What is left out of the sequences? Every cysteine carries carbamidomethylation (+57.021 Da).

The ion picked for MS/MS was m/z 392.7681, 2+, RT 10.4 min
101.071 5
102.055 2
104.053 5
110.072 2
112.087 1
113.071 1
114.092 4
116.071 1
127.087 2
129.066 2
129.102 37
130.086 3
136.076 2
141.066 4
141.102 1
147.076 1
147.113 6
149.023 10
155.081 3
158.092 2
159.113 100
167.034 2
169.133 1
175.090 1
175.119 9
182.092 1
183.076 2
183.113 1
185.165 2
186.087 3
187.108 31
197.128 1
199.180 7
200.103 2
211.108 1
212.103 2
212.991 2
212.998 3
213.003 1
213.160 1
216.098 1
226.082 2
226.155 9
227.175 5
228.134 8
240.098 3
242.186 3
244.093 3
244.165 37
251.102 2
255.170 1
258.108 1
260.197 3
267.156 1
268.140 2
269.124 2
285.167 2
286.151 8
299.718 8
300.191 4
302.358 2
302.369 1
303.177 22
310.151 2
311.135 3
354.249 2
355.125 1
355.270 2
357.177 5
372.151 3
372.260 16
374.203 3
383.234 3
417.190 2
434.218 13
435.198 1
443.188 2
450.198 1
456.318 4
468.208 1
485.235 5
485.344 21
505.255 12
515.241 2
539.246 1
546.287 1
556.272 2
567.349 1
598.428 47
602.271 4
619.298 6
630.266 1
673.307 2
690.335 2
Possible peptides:
  SVIIKPK (confidence 95%)
Modified residues: none; Chemical formula: C37H69N9O9; Monoisotopic mass: 783.5218 Da; Error: -0.2 ppm; Intensity explained: 60%; Backbone bonds with an ion: 5 of 6; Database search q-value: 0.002; Stretches of unproven order: S1-V2
Peak assignments: 129.102 -> y1-H2O | 130.086 -> y1-NH3 | 147.113 -> y1 | 159.113 -> a2 | 185.165 -> internal VI-CO | 187.108 -> b2 | 199.180 -> internal II-CO | 213.160 -> internal VI | 226.155 -> y2-H2O | 227.175 -> internal II | 242.186 -> internal IK | 244.165 -> y2 | 299.718 -> y5^2 | 300.191 -> b3 | 354.249 -> y3-H2O | 355.270 -> internal IIK | 372.260 -> y3 | 485.344 -> y4 | 598.428 -> y5

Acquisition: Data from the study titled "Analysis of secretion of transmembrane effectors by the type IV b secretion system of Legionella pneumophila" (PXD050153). The specimen is from Legionella pneumophila. Protein cleavage by trypsin. These are HCD spectra acquired on Q Exactive.